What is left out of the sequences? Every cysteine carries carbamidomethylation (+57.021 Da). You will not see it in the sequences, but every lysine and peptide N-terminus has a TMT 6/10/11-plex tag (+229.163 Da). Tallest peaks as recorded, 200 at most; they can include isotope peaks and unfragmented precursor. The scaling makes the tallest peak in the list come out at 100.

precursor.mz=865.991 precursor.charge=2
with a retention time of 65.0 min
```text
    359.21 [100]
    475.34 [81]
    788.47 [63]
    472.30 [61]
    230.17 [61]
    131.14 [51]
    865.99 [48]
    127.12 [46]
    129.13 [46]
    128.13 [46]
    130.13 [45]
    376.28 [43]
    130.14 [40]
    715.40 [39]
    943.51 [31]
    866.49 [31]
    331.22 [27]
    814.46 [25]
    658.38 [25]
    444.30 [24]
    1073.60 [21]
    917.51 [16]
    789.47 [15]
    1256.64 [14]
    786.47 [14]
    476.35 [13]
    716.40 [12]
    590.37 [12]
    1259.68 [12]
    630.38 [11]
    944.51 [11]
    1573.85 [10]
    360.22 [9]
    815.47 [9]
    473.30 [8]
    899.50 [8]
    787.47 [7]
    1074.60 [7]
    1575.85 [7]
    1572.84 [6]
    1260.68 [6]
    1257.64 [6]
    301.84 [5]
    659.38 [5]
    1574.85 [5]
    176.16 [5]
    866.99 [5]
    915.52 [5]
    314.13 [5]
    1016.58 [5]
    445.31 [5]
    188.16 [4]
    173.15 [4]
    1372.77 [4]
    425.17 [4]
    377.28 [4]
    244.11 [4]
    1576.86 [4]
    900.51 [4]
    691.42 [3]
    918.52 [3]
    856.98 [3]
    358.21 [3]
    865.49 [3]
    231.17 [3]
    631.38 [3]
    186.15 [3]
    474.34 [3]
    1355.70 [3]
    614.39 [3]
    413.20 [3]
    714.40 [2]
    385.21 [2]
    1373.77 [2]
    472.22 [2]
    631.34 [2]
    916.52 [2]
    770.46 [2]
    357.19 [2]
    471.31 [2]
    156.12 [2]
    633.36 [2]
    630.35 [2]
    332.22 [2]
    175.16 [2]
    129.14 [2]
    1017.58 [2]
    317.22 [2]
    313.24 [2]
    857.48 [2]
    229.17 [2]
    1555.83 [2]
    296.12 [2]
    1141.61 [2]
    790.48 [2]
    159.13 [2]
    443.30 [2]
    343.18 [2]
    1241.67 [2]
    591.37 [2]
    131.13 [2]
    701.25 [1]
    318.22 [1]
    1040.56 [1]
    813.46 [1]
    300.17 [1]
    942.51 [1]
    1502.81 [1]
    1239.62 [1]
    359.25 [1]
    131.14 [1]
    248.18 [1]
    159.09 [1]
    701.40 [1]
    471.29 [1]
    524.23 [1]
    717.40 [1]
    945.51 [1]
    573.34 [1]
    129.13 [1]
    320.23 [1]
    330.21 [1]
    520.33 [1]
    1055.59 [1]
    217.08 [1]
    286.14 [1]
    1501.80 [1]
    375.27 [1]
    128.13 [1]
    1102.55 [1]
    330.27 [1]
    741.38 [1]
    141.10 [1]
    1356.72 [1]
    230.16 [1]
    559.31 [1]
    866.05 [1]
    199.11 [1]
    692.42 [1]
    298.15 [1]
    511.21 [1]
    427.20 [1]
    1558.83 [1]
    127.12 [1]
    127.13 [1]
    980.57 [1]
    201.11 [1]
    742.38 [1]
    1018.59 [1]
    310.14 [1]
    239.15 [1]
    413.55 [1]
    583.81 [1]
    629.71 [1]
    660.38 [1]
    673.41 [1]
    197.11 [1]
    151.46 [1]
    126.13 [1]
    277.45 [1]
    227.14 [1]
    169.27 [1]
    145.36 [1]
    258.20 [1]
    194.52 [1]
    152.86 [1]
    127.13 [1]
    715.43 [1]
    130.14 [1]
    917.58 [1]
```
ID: EIWGVEPTDVK
Estimated probability: 0.99
Chemical formula: C74[13C]8H129N15[15N]2O23
Monoisotopic mass: 1729.9656 Da
Intensity explained: 90%
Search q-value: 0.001
Fragment matches: 126.13 reporter; 127.12 reporter; 127.12 reporter; 127.13 reporter; 127.13 reporter; 128.13 reporter; 128.13 reporter; 129.13 reporter; 129.13 reporter; 129.14 reporter; 130.13 reporter; 130.14 reporter; 130.14 reporter; 131.13 reporter; 131.14 reporter; 131.14 reporter; 159.09 immonium W; 199.11 int. PT; 217.08 int. TD; 230.17 cleaved tag; 231.17 cleaved tag isotope; 244.11 int. WG; 286.14 int. GVE; 296.12 int. PTD-H2O; 300.17 int. IW; 314.13 int. PTD; 331.22 a1; 332.22 a1 isotope; 343.18 int. WGV; 357.19 int. IWG; 359.21 b1; 359.25 y1-NH3; 360.22 b1 isotope; 376.28 y1; 377.28 y1 isotope; 413.20 int. PTDV; 444.30 a2; 445.31 a2 isotope; 472.22 int. WGVE; 472.30 b2; 473.30 b2 isotope; 475.34 y2; 476.35 y2 isotope; 573.34 y3-NH3; 590.37 y3; 591.37 y3 isotope; 630.35 y9++; 630.38 a3; 631.38 a3 isotope; 658.38 b3; 659.38 b3 isotope; 660.38 b3 2nd isotope; 673.41 y4-H2O; 691.42 y4; 692.42 y4 isotope; 715.40 b4; 716.40 b4 isotope; 717.40 b4 2nd isotope; 770.46 y5-H2O; 786.47 a5; 787.47 a5 isotope; 788.47 y5; 789.47 y5 isotope; 790.48 y5 2nd isotope; 814.46 b5; 815.47 b5 isotope; 856.98 p-H2O++; 857.48 p-H2O++ isotope; 865.99 p++; 866.49 p++ isotope; 866.99 p++ 2nd isotope; 899.50 y6-H2O; 900.51 y6-H2O isotope; 915.52 a6; 916.52 a6 isotope; 917.51 y6; 918.52 y6 isotope; 943.51 b6; 944.51 b6 isotope; 945.51 b6 2nd isotope; 1016.58 y7; 1017.58 y7 isotope; 1018.59 y7 2nd isotope; 1040.56 b7; 1055.59 y8-H2O; 1073.60 y8; 1074.60 y8 isotope; 1141.61 b8; 1241.67 y9-H2O; 1256.64 b9; 1257.64 b9 isotope; 1259.68 y9; 1260.68 y9 isotope; 1355.70 b10; 1372.77 y10; 1373.77 y10 isotope

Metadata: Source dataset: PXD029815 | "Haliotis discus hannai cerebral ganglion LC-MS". Organism of origin: Haliotis discus hannai. Experimental condition: run type: fraction series; material: cerebral ganglion; time of day: 00:00 (group D) and 12:00 (group L) mixed in TMT set. The protease here was trypsin. How were the spectra acquired? On LTQ FT, using HCD.